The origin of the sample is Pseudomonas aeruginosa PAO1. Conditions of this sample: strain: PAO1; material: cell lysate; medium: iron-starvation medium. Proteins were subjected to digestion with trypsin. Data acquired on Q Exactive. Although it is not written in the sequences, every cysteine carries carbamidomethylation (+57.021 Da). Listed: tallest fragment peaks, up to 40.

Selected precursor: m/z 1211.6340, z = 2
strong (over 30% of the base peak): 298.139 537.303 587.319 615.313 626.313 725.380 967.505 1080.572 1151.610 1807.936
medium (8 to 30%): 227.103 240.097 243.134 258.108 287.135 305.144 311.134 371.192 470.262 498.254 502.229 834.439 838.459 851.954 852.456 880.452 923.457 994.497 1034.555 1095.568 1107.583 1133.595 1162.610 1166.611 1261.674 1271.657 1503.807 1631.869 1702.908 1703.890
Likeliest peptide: LGFPEAPPASLAPASLEQVLEQAS 90%
Modified residues: none | Chemical formula: C109H172N26O36 | Theoretical neutral mass: 2421.2428 Da | Mass error: +4.4 ppm | Share of listed intensity explained: 59% | Bonds covered: 6 of 23 | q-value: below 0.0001 | Stretches of unproven order: L1-A6, P7-A9, P13-E21, Q22-S24
What each peak is: 287.135 -> y3-H2O | 298.139 -> PEA internal | 305.144 -> y3 | 371.192 -> LEQ internal | 470.262 -> LEQV internal | 498.254 -> PASLE internal | 537.303 -> PPASLA internal | 587.319 -> a6 | 615.313 -> b6 | 626.313 -> PASLEQ internal | 852.456 -> a9 | 880.452 -> b9 | 967.505 -> b10 | 1080.572 -> b11 | 1133.595 -> b12-H2O | 1151.610 -> b12 | 1271.657 -> y12 | 1807.936 -> y18